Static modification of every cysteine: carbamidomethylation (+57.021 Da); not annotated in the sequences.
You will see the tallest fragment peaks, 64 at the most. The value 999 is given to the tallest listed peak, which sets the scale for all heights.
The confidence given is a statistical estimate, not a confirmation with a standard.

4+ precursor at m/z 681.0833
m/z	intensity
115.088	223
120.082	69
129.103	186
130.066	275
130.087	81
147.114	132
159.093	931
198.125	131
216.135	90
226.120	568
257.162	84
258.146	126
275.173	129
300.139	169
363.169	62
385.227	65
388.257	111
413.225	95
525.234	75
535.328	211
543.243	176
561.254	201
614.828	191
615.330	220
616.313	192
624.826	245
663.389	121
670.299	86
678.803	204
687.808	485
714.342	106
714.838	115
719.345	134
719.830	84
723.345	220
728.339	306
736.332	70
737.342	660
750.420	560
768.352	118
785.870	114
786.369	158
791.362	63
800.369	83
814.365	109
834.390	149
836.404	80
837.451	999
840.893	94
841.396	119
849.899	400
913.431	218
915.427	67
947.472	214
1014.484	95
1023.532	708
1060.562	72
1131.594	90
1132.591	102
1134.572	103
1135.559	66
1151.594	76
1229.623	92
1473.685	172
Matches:
1. EDSKTPQKEESDVPQWSSQFLQK, 99%
Mods: none
Formula: C118H181N31O43
Monoisotopic mass: 2720.2930 Da
Precursor mass error: +4.1 ppm
Cleavages seen: 13 of 22
Protein: Abasic site processing protein HMCES (HMCES, Q96FZ2)
Residues: 299-321
Precursor neutral mass: 2720.304 Da
Interpreted peaks:
115.088	223	unassigned
120.082	69	immonium F
129.103	186	y1-H2O
130.066	275	unassigned
130.087	81	y1-NH3
147.114	132	y1
159.093	931	immonium W
198.125	131	int(PQ-CO)
216.135	90	int(SK)
226.120	568	int(PQ)
257.162	84	y2-H2O
258.146	126	y2-NH3
275.173	129	y2
300.139	169	unassigned
363.169	62	int(SQF)
385.227	65	unassigned
388.257	111	y3
413.225	95	unassigned
525.234	75	unassigned
535.328	211	y4
543.243	176	b5-H2O
561.254	201	b5
614.828	191	unassigned
615.330	220	unassigned
616.313	192	y10-NH3²⁺
624.826	245	y10²⁺
663.389	121	y5
670.299	86	unassigned
678.803	204	b12-H2O²⁺
687.808	485	b12²⁺
714.342	106	unassigned
714.838	115	unassigned
719.345	134	unassigned
719.830	84	unassigned
723.345	220	unassigned
728.339	306	b13-H2O²⁺
736.332	70	unassigned
737.342	660	b13²⁺
750.420	560	y6
768.352	118	b7-H2O
785.870	114	b14²⁺
786.369	158	b7
791.362	63	unassigned
800.369	83	unassigned
814.365	109	unassigned
834.390	149	unassigned
836.404	80	unassigned
837.451	999	y7
840.893	94	b15-H2O²⁺
841.396	119	b15-H2O²⁺+i
849.899	400	b15²⁺
913.431	218	unassigned
915.427	67	unassigned
947.472	214	unassigned
1014.484	95	unassigned
1023.532	708	y8
1060.562	72	unassigned
1131.594	90	unassigned
1132.591	102	unassigned
1134.572	103	y9-NH3
1135.559	66	unassigned
1151.594	76	y9
1229.623	92	unassigned
1473.685	172	b13
Apparently also in the isolation window: MPAILDGEEAVSK [z=2] - b3 300.14, b4 413.23, y8 834.39, y9 947.47, y10 1060.56, y11 1131.59

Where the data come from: Organism of origin: Homo sapiens. Peptides were generated by digestion with trypsin. Peptides were fragmented with HCD.